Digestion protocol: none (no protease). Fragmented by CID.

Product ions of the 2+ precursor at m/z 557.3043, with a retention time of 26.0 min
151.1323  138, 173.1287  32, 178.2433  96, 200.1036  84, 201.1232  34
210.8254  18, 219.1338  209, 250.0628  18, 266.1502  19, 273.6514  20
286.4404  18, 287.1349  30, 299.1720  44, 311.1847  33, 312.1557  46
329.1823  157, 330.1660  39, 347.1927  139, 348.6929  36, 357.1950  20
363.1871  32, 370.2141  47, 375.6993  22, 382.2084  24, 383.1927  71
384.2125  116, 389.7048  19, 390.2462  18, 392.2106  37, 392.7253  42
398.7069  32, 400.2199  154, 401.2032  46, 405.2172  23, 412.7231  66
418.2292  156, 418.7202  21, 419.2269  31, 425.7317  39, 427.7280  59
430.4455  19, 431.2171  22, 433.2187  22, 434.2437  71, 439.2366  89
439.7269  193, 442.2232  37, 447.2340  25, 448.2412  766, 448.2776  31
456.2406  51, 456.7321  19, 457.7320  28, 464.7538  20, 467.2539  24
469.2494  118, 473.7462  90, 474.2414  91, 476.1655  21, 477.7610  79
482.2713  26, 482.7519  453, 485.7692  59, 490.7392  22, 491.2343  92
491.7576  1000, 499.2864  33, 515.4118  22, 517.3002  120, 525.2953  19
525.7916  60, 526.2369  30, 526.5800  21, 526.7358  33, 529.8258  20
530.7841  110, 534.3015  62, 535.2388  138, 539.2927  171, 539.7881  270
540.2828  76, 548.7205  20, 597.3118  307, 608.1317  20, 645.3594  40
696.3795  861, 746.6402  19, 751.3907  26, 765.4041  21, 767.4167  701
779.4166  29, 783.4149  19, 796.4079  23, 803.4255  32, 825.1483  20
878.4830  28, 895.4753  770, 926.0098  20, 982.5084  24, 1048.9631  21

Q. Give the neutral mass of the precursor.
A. Computed: 1112.594 Da. Method: (m/z − 1.00728) × 2.

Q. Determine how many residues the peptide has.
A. 11 residues long.

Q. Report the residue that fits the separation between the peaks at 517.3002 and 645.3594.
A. Delta = 128.0592; match: glutamine (Q) (residue mass 128.0586).

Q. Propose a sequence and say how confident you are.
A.
1) GPRSAQVAQSL, probability 0.99

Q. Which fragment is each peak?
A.
- internal-AQ, 200.1036
- y(2)-H2O, 201.1232
- y(2), 219.1338
- internal-SAQ, 287.1349
- internal-AQV, 299.1720
- b(3), 311.1847
- y(3)-H2O, 329.1823
- y(3)-NH3, 330.1660
- y(3), 347.1927
- b(7)²⁺, 348.6929
- b(8)-NH3²⁺, 375.6993
- b(8)²⁺, 384.2125
- y(4)-H2O, 400.2199
- y(4)-NH3, 401.2032
- y(4), 418.2292
- b(9)-H2O²⁺, 439.2366
- b(9)-NH3²⁺, 439.7269
- b(9)²⁺, 448.2412
- b(5), 469.2494
- b(10)-H2O²⁺, 482.7519
- b(10)²⁺, 491.7576
- y(5)-H2O, 499.2864
- y(5), 517.3002
- b(6), 597.3118
- y(6), 645.3594
- b(7), 696.3795
- b(8), 767.4167
- y(8), 803.4255
- b(9), 895.4753
- b(10), 982.5084

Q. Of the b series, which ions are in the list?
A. b3, b5, b6, b7, b8, b9 and b10.

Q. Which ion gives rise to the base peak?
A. m/z 491.7576 is identified as b(10)²⁺, representing the first 10 residues (GPRSAQVAQS), charge 2+.

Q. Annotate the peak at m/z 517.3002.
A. m/z 517.3002 is y(5): the last 5 residues (VAQSL), charge 1+.